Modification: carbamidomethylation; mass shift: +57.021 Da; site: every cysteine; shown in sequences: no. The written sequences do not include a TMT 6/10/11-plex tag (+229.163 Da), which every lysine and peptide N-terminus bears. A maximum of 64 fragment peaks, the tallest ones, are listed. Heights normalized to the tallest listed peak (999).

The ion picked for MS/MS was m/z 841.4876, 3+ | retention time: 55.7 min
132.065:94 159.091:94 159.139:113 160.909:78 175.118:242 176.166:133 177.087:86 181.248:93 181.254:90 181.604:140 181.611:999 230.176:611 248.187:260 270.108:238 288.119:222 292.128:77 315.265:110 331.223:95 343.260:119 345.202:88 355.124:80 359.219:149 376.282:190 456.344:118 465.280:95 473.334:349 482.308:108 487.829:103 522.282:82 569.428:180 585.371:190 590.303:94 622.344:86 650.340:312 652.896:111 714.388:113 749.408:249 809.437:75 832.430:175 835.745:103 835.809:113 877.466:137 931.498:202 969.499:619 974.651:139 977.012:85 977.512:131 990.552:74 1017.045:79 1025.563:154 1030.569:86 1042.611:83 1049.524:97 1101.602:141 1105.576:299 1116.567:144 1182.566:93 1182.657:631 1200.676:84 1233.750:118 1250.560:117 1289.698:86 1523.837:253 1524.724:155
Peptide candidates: {"EYQVQLDIAMQSGKPK": "confident"}
Molecular formula: C104[13C]12H191N24[15N]3O32S
Calculated mass: 2521.4183 Da
Precursor error: +9.0 ppm
Matched intensity: 27%
Protein match: Elongation factor Ts (tsf, P0A6P3)
Position in protein: 194-209
Organism: Escherichia coli
Order not shown by the fragments: M10-Q11, S12-K14
Fragment annotation:
331.223	a1
359.219	b1
376.282	y1
473.334	y2
487.829	y5 2+
522.282	b2
622.344	a3
650.340	b3
652.896	y8 2+
749.408	b4
835.809	precursor-NH3 3+
877.466	b5
974.651	y5
990.552	b6
1017.045	b14-NH3 2+
1025.563	b14 2+
1105.576	b7
1200.676	b8-H2O
1233.750	y7
1289.698	b9

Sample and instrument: The sample material stems from Escherichia coli. Conditions of this sample: strain: DH5-alpha; material: cell lysate digest; medium: LB broth. Proteins were proteolysed with trypsin. MS instrument: Orbitrap Fusion | fragmentation: HCD.